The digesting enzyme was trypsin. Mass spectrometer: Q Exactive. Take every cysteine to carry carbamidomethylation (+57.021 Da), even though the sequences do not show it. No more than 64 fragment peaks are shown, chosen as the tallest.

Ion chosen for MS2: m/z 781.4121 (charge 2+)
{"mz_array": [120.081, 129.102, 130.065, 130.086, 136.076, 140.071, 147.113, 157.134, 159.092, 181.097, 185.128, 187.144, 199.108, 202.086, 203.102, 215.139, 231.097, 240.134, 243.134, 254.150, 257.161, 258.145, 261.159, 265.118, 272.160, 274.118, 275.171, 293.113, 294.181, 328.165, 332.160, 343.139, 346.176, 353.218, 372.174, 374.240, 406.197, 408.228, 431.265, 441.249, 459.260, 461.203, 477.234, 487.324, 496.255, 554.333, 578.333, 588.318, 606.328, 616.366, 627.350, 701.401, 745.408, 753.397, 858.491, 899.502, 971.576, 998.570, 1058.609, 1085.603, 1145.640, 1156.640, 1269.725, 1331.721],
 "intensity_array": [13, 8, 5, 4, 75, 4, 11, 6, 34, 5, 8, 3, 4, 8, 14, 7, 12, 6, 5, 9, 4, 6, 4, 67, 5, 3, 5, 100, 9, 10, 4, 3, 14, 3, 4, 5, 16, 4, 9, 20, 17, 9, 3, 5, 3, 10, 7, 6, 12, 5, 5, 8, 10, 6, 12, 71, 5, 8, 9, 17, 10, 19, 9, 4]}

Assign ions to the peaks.
159.092 Imm-W, 203.102 a2, 858.491 y7, 231.097 b2, 147.113 y1, 1145.640 y10, 745.408 y6, 1058.609 y9, 129.102 y1-H2O, 258.145 y2-NH3, 616.366 y5, 374.240 y3, 275.171 y2, 487.324 y4, 971.576 y8, 1331.721 y11, 130.086 y1-NH3, 257.161 y2-H2O

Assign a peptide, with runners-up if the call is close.
TEWSSLLEELVQK, 99%

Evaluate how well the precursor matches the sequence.
Calculation gives m/z 781.4090, hence an error of +3.9 ppm.

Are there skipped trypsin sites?
No site was missed.